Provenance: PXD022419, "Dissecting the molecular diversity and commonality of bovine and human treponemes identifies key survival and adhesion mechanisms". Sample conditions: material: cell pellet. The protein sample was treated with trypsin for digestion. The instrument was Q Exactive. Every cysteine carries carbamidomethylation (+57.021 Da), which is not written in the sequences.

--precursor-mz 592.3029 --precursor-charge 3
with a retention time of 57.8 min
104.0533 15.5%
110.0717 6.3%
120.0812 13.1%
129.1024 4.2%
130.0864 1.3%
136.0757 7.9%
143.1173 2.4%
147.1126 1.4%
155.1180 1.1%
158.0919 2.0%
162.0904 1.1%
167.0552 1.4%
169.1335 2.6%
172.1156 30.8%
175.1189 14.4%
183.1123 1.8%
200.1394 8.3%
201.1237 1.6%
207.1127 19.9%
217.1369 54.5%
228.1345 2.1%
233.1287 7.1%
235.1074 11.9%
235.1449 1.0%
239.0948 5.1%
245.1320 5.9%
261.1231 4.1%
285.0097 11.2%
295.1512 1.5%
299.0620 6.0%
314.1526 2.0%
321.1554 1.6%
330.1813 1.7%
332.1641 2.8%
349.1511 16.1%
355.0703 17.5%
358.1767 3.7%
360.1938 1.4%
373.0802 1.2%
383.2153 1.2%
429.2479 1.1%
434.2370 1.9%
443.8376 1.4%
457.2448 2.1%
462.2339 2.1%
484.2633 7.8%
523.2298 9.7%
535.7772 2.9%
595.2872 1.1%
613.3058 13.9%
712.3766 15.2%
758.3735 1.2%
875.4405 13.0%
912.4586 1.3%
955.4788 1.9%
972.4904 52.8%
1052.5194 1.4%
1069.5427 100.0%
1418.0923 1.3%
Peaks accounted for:
M immonium	104.0533
H immonium	110.0717
F immonium	120.0812
Y immonium	136.0757
y1-NH3	158.0919
y1	175.1189
internal IS-H2O	183.1123
internal NI-CO	200.1394
internal IS	201.1237
internal SF-CO	207.1127
a2	217.1369
internal NI	228.1345
internal PY-CO	233.1287
internal SF	235.1074
b2	245.1320
internal PY	261.1231
y2-NH3	295.1512
b3-H2O	314.1526
b3	332.1641
internal SFN	349.1511
internal PPY	358.1767
internal PYV	360.1938
y3	383.2153
internal PPYV	457.2448
internal ISFN	462.2339
y4	484.2633
y5	613.3058
y6	712.3766
y7	875.4405
y8	972.4904
y9-NH3	1052.5194
y9	1069.5427
Peptide call: MISFNIPPYVETAHR
Confidence: 99%
Other contenders: none found
PTMs: none
Backbone bonds with an ion: 10 of 14
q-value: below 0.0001
Precursor neutral mass: 1773.887 Da
Stretches of unproven order: M1-I2, F4-I6, A13-H14